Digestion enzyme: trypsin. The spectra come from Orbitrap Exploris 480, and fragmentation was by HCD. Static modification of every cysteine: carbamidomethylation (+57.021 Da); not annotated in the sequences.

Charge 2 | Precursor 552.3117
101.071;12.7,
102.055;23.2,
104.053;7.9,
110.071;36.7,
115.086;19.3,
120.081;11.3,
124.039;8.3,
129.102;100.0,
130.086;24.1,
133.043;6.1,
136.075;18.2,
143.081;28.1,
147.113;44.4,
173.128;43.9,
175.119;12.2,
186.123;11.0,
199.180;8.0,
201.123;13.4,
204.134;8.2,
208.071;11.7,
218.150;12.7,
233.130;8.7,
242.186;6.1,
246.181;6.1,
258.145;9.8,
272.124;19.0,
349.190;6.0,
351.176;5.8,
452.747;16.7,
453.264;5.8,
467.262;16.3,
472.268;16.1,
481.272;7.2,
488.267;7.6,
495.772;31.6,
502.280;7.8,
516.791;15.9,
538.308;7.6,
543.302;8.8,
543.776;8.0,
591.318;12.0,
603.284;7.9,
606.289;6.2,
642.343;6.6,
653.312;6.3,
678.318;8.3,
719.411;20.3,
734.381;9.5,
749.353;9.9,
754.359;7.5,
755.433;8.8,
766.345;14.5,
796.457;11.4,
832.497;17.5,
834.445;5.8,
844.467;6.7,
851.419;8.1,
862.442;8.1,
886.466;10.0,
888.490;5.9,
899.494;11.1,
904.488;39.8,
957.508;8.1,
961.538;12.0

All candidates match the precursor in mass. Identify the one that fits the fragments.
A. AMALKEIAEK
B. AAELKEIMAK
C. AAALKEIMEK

B, i.e. AAELKEIMAK. Match counts for b and y ions: 3 for A, 15 for B and 6 for C.

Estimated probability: 0.99
Fragment matches: 102.06 is immonium E; 104.05 is immonium M; 115.09 is a2; 129.10 is y1-18; 130.09 is y1-17; 143.08 is b2; 147.11 is y1; 201.12 is y2-17; 218.15 is y2; 272.12 is b3; 349.19 is y3; 472.27 is y8-18^2; 481.27 is y8^2; 516.79 is y9^2; 543.30 is p-18^2; 591.32 is y5; 642.34 is b6; 719.41 is y6; 755.43 is b7; 832.50 is y7; 886.47 is b8; 957.51 is b9; 961.54 is y8